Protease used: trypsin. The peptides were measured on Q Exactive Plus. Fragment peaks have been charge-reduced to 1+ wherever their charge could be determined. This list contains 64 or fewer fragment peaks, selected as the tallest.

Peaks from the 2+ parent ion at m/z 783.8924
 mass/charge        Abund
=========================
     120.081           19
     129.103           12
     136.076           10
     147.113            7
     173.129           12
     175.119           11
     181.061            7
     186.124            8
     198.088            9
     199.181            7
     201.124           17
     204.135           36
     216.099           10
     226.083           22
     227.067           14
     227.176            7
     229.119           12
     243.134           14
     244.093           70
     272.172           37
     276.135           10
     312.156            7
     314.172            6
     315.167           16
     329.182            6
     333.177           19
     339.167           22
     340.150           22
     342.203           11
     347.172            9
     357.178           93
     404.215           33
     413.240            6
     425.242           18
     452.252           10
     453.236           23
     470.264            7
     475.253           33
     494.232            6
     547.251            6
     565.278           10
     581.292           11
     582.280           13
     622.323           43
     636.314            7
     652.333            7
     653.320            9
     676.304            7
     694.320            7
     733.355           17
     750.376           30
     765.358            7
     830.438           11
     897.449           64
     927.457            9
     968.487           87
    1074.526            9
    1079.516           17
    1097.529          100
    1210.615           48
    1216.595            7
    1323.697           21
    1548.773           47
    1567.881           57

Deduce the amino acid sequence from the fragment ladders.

The precursor m/z of 783.8924 at charge 2+ translates to a neutral mass of 1565.770 Da.

Stepping through the y ions from the C-terminus, beginning from water plus a proton (19.018):
y1 147.113: +128.095 = K
y2 204.135: +57.022 = G
y3 333.177: +129.042 = E
y4 404.215: +71.038 = A
y5 475.253: +71.038 = A
y6 622.323: +147.070 = F
y7 750.376: +128.053 = Q
y8 897.449: +147.073 = F
y9 968.487: +71.038 = A
y10 1097.529: +129.042 = E
y11 1210.615: +113.086 = L/I
y12 1323.697: +113.082 = L/I
What remains between the final y ion and the whole peptide (MH+)? 243.08 = possibly D + Q, or E + N (order not shown)

b ions read from the N-terminal end; the starting point is a proton (1.007):
b2 244.093: +243.086 = possibly D + Q, or E + N, or G + W (order not shown)
b3 357.178: +113.085 = L/I
b4 470.264: +113.086 = L/I

Result: {243.086}LLEAFQFAAEGK, incomplete where a mass is shown. L is written for L/I.

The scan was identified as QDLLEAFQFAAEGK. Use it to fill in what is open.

QD accounts for the 243.086 gap (calc. 243.086).
Peptide mass: 1565.773 Da (calculated).

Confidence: 99%
Matched peaks: y1 147.113, y2 204.135, y3 333.177, y4 404.215, y5 475.253, y6 622.323, y7 750.376, y8 897.449, y9 968.487, y10 1097.529, y11 1210.615, y12 1323.697, b2 244.093, b3 357.178, b4 470.264, y1-18 129.103, y2-18 186.124, y3-18 315.167, y7-17 733.355, y10-18 1079.516, b2-18 226.083, b2-17 227.067, b3-18 339.167, b3-17 340.150, b4-18 452.252, b4-17 453.236, b5-18 581.292, b5-17 582.280, b6-18 652.333, b6-17 653.320, b8-18 927.457, b9-18 1074.526, b11-18 1216.595, a2 216.099, a3 329.182, internal LL-28 199.181, internal DL-28 201.124, internal LL 227.176, internal DL 229.119, internal LE 243.134, internal FQ 276.135, internal LEA 314.172, internal DLL 342.203, internal AFQ 347.172, immonium F 120.081